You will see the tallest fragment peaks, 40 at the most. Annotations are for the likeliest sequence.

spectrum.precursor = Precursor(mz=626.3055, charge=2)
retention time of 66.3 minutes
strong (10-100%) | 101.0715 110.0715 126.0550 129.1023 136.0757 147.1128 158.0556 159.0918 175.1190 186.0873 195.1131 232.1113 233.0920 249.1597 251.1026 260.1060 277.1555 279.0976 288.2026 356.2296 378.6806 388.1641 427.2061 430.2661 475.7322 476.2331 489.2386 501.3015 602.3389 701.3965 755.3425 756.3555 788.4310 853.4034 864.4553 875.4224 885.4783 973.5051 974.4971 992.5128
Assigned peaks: 101.0715 -> Q immonium | 129.1023 -> y1-18 | 136.0757 -> Y immonium | 147.1128 -> y1 | 159.0918 -> W immonium | 251.1026 -> a2 | 279.0976 -> b2 | 430.2661 -> y4 | 501.3015 -> y5 | 788.4310 -> y7 | 973.5051 -> y9
ID: YDGQWTAPSVK 0.99
PTMs: none
Calculated mass: 1250.5932 Da
Matched intensity: 32%
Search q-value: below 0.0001
Precursor neutral mass: 1250.596 Da

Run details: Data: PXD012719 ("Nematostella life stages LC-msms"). The analysed material came from Nematostella vectensis. Protein cleavage by trypsin. Which instrument and fragmentation? Q Exactive and HCD.